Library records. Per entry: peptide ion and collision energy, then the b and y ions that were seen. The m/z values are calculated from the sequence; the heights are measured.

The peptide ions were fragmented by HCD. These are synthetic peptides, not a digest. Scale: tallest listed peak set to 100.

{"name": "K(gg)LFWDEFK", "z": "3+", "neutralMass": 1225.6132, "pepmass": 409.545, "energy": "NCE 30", "masses": [147.113,294.181,356.229,423.224,436.203,503.298,538.251,724.330,871.398], "heights": [25,44,39,17,5,28,71,100,20], "label": ["y1","y2","b2","y3","y6²⁺","b3","y4","y5","y6"]}

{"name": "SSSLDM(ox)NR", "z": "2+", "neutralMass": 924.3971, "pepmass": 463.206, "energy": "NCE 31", "masses": [175.071,175.119,262.103,289.162,332.658,376.174,436.197,551.224,664.308,751.340], "heights": [43,10,4,8,11,6,33,100,46,61], "label": ["b2","y1","b3","y2","y5²⁺","y6²⁺","y3","y4","y5","y6"]}

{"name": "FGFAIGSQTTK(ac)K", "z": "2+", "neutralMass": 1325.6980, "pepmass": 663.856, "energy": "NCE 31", "masses": [147.113,205.097,317.218,352.166,396.217,418.266,423.203,452.759,519.314,536.287,561.811,647.372,734.404,791.426,904.510,975.547,1122.615,1179.637], "heights": [4,16,13,43,1,10,26,3,11,3,1,4,15,100,45,29,3,6], "label": ["y1","b2","y2","b3","y7²⁺","y3","b4","y8²⁺","y4","b5","y10²⁺","y5","y6","y7","y8","y9","y10","y11"]}

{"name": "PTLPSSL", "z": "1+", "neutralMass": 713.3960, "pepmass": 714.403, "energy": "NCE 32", "masses": [132.102,199.108,219.134,306.166,312.192,409.245,496.277,583.309,617.350], "heights": [3,31,9,18,25,100,90,54,95], "label": ["y1","b2","y2","y3","b3","b4","b5","b6","y6"]}

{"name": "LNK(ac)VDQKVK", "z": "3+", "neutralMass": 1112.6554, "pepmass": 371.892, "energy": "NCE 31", "masses": [147.113,228.134,246.181,374.276,398.240,443.771,500.793,502.335,617.362,716.430], "heights": [100,8,35,15,49,38,16,43,71,64], "label": ["y1","b2","y2","y3","b3","y7²⁺","y8²⁺","y4","y5","y6"]}

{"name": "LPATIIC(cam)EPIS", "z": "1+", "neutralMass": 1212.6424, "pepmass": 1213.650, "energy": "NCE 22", "masses": [316.187,383.229,445.229,496.313,605.260,609.397,718.344,769.428,831.428,898.470,932.476,995.523,1100.566,1108.607], "heights": [7,6,3,22,7,29,8,14,2,100,2,5,2,25], "label": ["y3","b4","y4","b5","y5","b6","y6","b7","y7","b8","y8","b9","y10","b10"]}

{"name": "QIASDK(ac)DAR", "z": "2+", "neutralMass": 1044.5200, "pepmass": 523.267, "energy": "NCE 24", "masses": [175.119,242.150,246.156,313.187,323.661,361.183,367.177,402.696,459.238,515.246,531.289,646.315,733.348,800.378,804.385,917.469], "heights": [5,27,37,6,5,16,36,51,3,14,25,31,57,3,100,4], "label": ["y1","b2","y2","b3","y5²⁺","y3","y6²⁺","y7²⁺","y8²⁺","b5","y4","y5","y6","b7","y7","y8"]}

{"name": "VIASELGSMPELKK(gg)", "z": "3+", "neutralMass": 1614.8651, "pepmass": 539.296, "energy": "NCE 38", "masses": [131.081,213.160,261.156,284.197,364.719,389.251,430.239,500.271,502.335,613.356,631.377,728.430,757.409,859.471,946.503,985.502,1003.524,1116.608], "heights": [2,20,2,5,31,37,1,7,28,9,18,100,1,9,8,3,19,4], "label": ["y1²⁺","b2","y1","b3","y5²⁺","y2","y6²⁺","b5","y3","b6","y4","y5","b8","y6","y7","b10","y8","y9"]}

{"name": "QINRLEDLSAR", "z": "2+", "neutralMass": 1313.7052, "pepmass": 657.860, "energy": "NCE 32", "masses": [175.119,242.150,333.188,446.272,512.294,537.289,561.299,690.342,754.421,803.426,869.448,982.532,1069.564,1140.601], "heights": [40,7,3,100,3,3,15,14,11,16,84,8,6,9], "label": ["y1","b2","y3","y4","b4","y9²⁺","y5","y6","b6","y7","b7","b8","b9","b10"]}

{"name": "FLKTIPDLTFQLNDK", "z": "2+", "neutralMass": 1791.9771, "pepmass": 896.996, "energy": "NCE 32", "masses": [147.113,261.160,262.140,376.183,389.255,489.267,490.302,595.806,603.386,617.325,764.394,766.920,823.462,865.441,928.550,978.525,1029.598,1093.552,1190.605,1303.689,1404.737,1532.832], "heights": [6,9,6,11,12,13,37,3,17,13,12,8,1,10,1,14,1,5,100,12,15,3], "label": ["y1","b2","y2","y3","b3","y4","b4","y10²⁺","b5","y5","y6","y13²⁺","y14²⁺","y7","b8","y8","b9","y9","y10","y11","y12","y13"]}

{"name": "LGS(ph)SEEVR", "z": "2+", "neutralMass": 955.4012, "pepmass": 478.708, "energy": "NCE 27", "masses": [171.113,175.119,274.187,338.111,403.230,532.273,619.305,786.303,843.324], "heights": [93,100,32,32,72,62,84,87,98], "label": ["b2","y1","y2","b3","y3","y4","y5","y6","y7"]}

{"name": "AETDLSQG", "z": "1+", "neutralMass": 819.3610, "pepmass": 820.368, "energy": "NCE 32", "masses": [201.087,204.098,291.130,302.135,417.162,530.246], "heights": [100,29,32,27,93,39], "label": ["b2","y2","y3","b3","b4","b5"]}

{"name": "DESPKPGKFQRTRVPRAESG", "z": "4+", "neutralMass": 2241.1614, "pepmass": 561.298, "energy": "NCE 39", "masses": [163.071,245.077,332.109,486.765,511.287,530.294,562.645,605.343,616.305,628.845,637.694,666.705,702.379,715.373,766.426,794.937,813.939,843.463,907.511], "heights": [3,32,2,2,1,4,100,22,4,1,29,19,2,5,2,3,4,34,3], "label": ["y2","b2","b3","y9²⁺","y13³⁺","y14³⁺","y15³⁺","y16³⁺","y6","y11²⁺","y17³⁺","y18³⁺","y12²⁺","y7","y13²⁺","y14²⁺","b14²⁺","y15²⁺","y16²⁺"]}

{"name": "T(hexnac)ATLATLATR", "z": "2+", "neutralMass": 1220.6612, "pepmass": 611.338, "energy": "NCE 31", "masses": [175.119,276.167,347.204,460.288,561.336,632.373,745.457,846.504], "heights": [17,4,15,16,56,100,49,63], "label": ["y1","y2","y3","y4","y5","y6","y7","y8"]}